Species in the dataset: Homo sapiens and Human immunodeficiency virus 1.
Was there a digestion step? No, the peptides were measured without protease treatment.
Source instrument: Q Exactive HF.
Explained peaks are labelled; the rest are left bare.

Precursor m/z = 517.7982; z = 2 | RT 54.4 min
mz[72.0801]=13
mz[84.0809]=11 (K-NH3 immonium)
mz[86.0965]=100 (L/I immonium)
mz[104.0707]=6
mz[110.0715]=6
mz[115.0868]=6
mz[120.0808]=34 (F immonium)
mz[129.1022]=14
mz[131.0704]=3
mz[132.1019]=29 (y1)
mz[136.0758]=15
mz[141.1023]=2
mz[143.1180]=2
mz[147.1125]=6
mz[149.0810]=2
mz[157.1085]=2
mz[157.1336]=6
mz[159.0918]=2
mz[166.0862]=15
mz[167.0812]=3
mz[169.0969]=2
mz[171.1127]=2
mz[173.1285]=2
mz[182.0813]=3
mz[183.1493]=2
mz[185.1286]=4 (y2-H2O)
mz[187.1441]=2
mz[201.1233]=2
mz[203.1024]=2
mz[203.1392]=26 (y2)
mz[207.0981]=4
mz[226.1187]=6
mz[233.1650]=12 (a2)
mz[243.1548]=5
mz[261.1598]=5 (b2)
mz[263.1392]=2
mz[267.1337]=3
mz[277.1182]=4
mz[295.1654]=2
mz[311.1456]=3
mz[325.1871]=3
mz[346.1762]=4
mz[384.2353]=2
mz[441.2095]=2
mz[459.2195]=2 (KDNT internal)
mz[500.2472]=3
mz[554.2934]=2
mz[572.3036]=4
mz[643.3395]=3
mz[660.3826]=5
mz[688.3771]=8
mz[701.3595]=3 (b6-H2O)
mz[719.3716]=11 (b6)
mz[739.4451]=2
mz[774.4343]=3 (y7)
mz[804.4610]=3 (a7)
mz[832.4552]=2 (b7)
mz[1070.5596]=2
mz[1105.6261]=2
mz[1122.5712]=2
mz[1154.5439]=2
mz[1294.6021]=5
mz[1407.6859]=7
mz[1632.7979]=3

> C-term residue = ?
Leucine or isoleucine, symbol L/I.

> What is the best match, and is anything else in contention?
FIKDNTLAL [fairly confident, 95%]